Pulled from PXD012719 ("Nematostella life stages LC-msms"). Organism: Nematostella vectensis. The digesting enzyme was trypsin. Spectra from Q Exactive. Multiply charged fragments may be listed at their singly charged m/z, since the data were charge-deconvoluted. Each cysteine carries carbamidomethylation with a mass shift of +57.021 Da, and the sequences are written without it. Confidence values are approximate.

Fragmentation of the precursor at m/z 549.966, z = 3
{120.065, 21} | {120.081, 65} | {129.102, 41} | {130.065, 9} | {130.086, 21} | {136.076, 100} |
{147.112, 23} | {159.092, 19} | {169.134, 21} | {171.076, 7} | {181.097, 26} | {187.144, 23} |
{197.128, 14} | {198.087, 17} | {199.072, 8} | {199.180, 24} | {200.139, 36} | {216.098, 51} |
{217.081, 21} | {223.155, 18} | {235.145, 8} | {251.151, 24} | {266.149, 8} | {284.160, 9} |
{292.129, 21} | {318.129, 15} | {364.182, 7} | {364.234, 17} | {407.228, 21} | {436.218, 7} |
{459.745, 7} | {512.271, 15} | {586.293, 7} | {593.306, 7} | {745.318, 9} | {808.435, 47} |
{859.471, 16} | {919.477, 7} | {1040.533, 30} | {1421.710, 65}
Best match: LLHLMPVHNWPYK
Conf.: very strong, 99%
Modified residues: none; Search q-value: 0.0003
Fragment annotation: y1-H2O at 129.102; y1-NH3 at 130.086; Imm-Y at 136.076; y1 at 147.112; Imm-W at 159.092; a2 at 199.180; b3 at 364.234; y3 at 407.228; y12 3+ at 512.271; y9 2+ at 586.293; y4 at 593.306; y8 at 1040.533; y11 at 1421.710